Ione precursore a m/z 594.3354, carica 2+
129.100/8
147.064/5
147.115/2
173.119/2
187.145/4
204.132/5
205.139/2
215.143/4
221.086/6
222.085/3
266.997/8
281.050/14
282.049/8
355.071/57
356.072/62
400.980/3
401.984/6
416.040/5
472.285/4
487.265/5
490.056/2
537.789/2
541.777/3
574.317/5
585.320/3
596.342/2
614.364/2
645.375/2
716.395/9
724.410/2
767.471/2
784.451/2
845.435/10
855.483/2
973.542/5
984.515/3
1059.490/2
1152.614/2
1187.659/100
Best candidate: LTKEAAAVAEGK
Estimated confidence: 99%
Modifications: none | Elemental formula: C51H90N14O18 | Mass error: +0.4 ppm | Intensity explained: 44% | Backbone bonds with an ion: 9 of 11 | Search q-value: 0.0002 | Neutral mass: 1186.656 Da | Order not shown by the fragments: A7-V8
Interpreted peaks: 147.115 -> y1; 204.132 -> y2; 574.317 -> y6; 716.395 -> y8; 845.435 -> y9; 973.542 -> y10; 487.265 -> y10 2+; 537.789 -> y11 2+; 215.143 -> b2; 472.285 -> b4; 784.451 -> b8; 855.483 -> b9; 596.342 -> b6-H2O; 187.145 -> a2; 585.320 -> precursor-H2O 2+; 1187.659 -> precursor

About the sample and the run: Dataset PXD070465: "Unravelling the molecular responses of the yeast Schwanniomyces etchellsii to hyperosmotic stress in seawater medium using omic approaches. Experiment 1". Experimental condition: organism: Schwanniomyces etchellsii; strain: CECT 11406; material: yeast cells. The digestion used trypsin. The mass spectrometer was TripleTOF 6600+.